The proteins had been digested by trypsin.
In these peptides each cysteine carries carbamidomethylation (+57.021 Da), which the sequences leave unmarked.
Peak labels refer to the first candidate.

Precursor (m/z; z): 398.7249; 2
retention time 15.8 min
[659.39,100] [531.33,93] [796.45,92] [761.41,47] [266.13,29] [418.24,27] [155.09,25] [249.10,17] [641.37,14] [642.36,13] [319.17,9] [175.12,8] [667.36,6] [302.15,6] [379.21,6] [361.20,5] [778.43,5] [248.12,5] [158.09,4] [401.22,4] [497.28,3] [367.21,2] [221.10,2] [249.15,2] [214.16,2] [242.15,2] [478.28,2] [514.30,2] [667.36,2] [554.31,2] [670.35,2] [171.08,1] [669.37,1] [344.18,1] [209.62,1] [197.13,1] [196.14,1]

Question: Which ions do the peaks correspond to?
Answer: y1 +R = 175.12, y3 +GS = 319.17, y4 +V = 418.24, y4++ = 209.62, y5 +I = 531.33, y6 +Q = 659.39, b2 +HQ = 266.13, b3 +I = 379.21, b4 +V = 478.28, y1-NH3 = 158.09, y3-NH3 = 302.15, y4-NH3 = 401.22, y5-NH3 = 514.30, y6-H2O = 641.37, y6-NH3 = 642.36, b2-H2O = 248.12, b2-NH3 = 249.10, b3-H2O = 361.20, precursor = 796.45, int(QI-CO) = 214.16, int(QI) = 242.15

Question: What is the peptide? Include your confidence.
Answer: HQIVGSR (confidence 99%)

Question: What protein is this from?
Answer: Basement membrane-specific heparan sulfate proteoglycan core protein (HSPG2, P98160), residues 2578 to 2584.

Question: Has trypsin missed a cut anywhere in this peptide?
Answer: None were missed.

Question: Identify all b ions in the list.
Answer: b2, b3 and b4.

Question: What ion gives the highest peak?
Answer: m/z 659.39: y6, the last 6 residues (QIVGSR), charge 1+.